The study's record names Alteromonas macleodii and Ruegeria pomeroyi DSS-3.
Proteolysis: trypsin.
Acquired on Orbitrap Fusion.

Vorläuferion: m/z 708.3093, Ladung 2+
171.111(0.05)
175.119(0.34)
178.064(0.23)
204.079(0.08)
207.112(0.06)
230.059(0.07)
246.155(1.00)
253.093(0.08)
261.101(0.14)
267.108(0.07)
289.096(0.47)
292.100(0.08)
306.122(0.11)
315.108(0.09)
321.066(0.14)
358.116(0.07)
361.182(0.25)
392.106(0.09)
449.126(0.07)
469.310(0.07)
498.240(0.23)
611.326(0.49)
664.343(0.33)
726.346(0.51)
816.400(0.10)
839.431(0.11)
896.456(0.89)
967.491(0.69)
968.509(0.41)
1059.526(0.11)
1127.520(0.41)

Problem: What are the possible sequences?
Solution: {"GAC[Carbamidomethyl]C[Carbamidomethyl]AGIDIHDAR": "high, 99%"}

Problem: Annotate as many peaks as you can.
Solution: 171.111 (internal GI), 175.119 (y1), 246.155 (y2), 253.093 (internal HD), 261.101 (a3), 289.096 (b3), 321.066 (internal C[Carbamidomethyl]C[Carbamidomethyl]), 361.182 (y3), 392.106 (internal AC[Carbamidomethyl]C[Carbamidomethyl]), 449.126 (b4), 498.240 (y4), 611.326 (y5), 726.346 (y6), 839.431 (y7), 896.456 (y8), 967.491 (y9), 1127.520 (y10)

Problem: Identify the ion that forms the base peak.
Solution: The peak at m/z 246.155 is y2: the last 2 residues (AR), charge 1+.